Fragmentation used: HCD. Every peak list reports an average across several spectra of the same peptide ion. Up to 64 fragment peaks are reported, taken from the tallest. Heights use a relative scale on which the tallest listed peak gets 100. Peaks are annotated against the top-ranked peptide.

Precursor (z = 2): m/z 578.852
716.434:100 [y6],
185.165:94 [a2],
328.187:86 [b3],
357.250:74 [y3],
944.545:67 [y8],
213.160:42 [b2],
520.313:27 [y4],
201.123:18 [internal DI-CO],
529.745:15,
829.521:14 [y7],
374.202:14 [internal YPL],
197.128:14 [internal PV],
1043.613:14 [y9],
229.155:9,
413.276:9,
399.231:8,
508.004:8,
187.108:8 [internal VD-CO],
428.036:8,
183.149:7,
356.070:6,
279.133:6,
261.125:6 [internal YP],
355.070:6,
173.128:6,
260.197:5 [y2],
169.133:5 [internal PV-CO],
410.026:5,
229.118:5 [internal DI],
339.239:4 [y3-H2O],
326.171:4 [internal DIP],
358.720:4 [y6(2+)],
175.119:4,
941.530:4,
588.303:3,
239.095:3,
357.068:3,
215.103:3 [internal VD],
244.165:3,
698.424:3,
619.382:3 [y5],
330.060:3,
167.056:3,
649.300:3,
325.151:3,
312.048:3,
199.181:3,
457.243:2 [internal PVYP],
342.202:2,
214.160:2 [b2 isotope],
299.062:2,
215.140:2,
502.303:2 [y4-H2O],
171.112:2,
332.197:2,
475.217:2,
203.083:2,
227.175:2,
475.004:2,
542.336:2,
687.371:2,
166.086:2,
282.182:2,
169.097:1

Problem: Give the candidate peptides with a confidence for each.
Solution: IVDIPVYPLK - confident, 99%

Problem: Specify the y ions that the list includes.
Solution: y2, y3, y4, y5, y6, y7, y8 and y9.

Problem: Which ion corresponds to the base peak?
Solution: Peak m/z 716.434 -> y6: the last 6 residues (PVYPLK), charge 1+.